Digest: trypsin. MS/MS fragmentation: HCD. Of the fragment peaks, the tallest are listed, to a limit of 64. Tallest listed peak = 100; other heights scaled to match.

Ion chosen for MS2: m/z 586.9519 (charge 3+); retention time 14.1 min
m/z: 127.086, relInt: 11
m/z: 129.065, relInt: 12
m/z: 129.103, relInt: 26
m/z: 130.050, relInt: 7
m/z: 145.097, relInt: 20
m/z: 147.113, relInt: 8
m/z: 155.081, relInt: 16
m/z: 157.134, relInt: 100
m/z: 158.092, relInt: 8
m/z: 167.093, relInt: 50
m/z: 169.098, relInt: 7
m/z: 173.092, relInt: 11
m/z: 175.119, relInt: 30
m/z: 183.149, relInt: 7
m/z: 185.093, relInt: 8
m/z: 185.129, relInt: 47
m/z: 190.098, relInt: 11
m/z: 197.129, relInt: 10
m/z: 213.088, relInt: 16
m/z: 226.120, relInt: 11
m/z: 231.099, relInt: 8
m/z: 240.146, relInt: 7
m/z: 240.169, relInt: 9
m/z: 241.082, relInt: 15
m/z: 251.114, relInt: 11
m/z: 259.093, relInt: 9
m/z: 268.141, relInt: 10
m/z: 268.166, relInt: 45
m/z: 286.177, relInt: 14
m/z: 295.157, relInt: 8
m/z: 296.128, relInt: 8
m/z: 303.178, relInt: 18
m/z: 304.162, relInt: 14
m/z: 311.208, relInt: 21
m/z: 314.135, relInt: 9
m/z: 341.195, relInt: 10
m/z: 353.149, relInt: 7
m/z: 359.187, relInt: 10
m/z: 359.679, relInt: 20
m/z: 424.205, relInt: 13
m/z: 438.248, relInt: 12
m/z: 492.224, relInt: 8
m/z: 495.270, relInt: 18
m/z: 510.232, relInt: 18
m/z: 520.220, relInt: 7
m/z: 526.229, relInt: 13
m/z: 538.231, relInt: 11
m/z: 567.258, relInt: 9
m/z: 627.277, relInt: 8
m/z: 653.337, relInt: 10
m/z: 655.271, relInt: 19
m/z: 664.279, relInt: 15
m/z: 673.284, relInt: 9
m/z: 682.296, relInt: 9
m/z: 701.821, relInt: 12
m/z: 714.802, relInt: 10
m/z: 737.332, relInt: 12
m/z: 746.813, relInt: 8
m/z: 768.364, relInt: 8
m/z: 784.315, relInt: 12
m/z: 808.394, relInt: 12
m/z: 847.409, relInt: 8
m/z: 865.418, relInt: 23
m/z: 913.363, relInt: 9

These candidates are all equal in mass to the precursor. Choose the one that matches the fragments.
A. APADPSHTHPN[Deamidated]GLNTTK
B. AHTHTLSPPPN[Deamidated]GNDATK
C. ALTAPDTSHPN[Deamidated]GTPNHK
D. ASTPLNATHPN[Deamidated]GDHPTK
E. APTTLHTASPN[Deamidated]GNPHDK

Option C, ALTAPDTSHPN[Deamidated]GTPNHK.

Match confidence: 0.99
Fragment ions: 129.103 (y1-H2O); 147.113 (y1); 157.134 (a2); 185.129 (b2); 268.166 (b3-H2O); 286.177 (b3); 314.135 (int. PDT); 424.205 (y8-H2O++); 495.270 (y4); 653.337 (y6); 701.821 (y13++); 768.364 (y7); 847.409 (y8-H2O); 865.418 (y8)